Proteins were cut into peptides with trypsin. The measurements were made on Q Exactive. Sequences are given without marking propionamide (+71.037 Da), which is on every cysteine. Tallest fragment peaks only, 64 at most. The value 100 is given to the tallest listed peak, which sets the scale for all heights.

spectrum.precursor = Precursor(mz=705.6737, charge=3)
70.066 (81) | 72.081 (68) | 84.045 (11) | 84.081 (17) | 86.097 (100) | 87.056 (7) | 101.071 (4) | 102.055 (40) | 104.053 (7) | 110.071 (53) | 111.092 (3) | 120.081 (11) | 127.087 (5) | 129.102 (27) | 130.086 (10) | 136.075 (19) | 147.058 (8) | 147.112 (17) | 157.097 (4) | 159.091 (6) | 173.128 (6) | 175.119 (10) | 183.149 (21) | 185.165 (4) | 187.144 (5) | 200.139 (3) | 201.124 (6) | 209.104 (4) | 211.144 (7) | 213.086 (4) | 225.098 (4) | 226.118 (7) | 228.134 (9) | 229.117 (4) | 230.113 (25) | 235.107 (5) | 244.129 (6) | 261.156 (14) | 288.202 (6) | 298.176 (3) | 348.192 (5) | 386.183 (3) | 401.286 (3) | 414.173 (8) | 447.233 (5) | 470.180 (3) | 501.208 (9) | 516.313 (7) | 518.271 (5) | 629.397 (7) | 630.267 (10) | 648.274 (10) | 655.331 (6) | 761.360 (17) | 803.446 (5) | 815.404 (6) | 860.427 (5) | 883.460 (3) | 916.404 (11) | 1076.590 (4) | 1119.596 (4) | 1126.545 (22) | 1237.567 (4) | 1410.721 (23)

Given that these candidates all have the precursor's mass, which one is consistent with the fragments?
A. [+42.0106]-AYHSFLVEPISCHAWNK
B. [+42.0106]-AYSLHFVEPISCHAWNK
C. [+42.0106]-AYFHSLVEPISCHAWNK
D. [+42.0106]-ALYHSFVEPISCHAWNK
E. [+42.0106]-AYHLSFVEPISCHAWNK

A, peptide [+42.0106]-AYHSFLVEPISCHAWNK.

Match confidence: 0.99
Fragment assignments:
147.112: y1
261.156: y2
447.233: y3
518.271: y4
655.331: y5
916.404: y7
1126.545: y9
414.173: b3
501.208: b4
648.274: b5
761.360: b6
860.427: b7
129.102: y1-H2O
130.086: y1-NH3
244.129: y2-NH3
1237.567: y10-H2O
630.267: b5-H2O
386.183: a3
173.128: int. IS-CO
183.149: int. PI-CO
201.124: int. IS
209.104: int. HA
211.144: int. PI
225.098: int. HS
229.117: int. VE
235.107: int. SF
298.176: int. PIS
348.192: int. SFL
470.180: int. SCHA
70.066: imm(P)
72.081: imm(V)
84.045: imm(E-H2O)
84.081: imm(K-NH3)
86.097: imm(L/I)
87.056: imm(N)
102.055: imm(E)
110.071: imm(H)
120.081: imm(F)
136.075: imm(Y)
159.091: imm(W)